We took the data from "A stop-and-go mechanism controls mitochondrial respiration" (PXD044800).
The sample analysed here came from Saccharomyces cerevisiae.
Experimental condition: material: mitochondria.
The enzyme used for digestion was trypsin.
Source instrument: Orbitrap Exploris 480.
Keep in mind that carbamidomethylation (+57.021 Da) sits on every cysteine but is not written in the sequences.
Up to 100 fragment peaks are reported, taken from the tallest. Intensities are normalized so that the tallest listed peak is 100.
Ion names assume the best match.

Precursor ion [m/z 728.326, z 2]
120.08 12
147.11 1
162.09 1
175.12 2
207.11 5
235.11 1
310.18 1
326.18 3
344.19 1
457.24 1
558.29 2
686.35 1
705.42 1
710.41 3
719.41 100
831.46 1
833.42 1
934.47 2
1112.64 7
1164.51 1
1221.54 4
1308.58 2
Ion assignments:
- 147.11: y1
- 310.18: y2
- 457.24: y3
- 558.29: y4
- 686.35: y5
- 833.42: y6
- 934.47: y7
- 1164.51: y9
- 1221.54: y10
- 1308.58: y11
- 235.11: b2
- 207.11: a2
- 120.08: Imm-F
Best hit: FSGN[+0.9840]DTFQTFYK
Match confidence: strong, 95%
Modified residues: deamidation on N4; Formula: C68H90N14O22; Calculated mass: 1454.6354 Da; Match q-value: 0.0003; Source protein: Mitochondrial 2-oxodicarboxylate carrier 1 (ODC1, Q03028); Observed mass: 1454.637 Da; Stretches of unproven order: N4-D5